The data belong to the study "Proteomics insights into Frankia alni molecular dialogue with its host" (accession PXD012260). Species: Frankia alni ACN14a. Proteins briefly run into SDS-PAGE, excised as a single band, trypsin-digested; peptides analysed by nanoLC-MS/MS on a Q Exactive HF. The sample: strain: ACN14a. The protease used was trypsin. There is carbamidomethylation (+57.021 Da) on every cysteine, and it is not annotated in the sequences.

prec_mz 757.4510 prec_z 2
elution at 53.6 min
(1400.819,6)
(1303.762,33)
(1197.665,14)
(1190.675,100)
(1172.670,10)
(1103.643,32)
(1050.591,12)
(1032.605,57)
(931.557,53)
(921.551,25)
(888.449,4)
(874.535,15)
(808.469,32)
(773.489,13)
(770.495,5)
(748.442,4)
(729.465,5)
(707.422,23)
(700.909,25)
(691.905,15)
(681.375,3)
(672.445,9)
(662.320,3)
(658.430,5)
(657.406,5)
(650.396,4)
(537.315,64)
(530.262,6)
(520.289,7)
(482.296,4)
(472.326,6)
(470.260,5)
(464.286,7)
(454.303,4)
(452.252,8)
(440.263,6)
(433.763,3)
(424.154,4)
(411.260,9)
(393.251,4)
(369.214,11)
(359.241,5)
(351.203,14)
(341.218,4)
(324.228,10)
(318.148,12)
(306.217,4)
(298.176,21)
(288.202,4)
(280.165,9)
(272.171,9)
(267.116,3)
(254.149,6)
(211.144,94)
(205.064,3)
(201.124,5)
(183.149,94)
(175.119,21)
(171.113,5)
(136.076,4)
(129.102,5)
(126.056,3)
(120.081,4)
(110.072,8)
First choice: IPISATGTTSILALR
ID confidence: 0.99
Modifications: none
Molecular formula: C67H120N18O21
Mass error: -0.1 ppm
Share of listed intensity explained: 68%
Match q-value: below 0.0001
Protein: Nucleotide-binding protein (FRAAL6506, Q0RBQ5)
Observed mass: 1512.887 Da
Order taken from the database: S10-I11
Peak annotations: y1 at 175.119 | a2 at 183.149 | internal IS at 201.124 | b2 at 211.144 | internal PIS-H2O at 280.165 | y2 at 288.202 | internal PIS at 298.176 | b3-H2O at 306.217 | b3 at 324.228 | y3 at 359.241 | internal PISA at 369.214 | b4-H2O at 393.251 | b4 at 411.260 | a5 at 454.303 | b5-H2O at 464.286 | internal PISAT at 470.260 | y4 at 472.326 | b5 at 482.296 | y6 at 672.445 | y14-H2O++ at 691.905 | y14++ at 700.909 | precursor-H2O++ at 748.442 | y7 at 773.489 | y8 at 874.535 | y9 at 931.557 | y10 at 1032.605 | y11 at 1103.643 | y12-H2O at 1172.670 | y12 at 1190.675 | y13 at 1303.762 | y14 at 1400.819
Likely interfering peptide: LGM[+15.9949]FELTGLPPAPR (2+, m/z 757.91): b2 at 171.113 | y2 at 272.171 | b3 at 318.148 | y4 at 440.263 | y5 at 537.315 | y6 at 650.396 | y7 at 707.422 | y8 at 808.469 | y9 at 921.551 | y10 at 1050.591 | y11 at 1197.665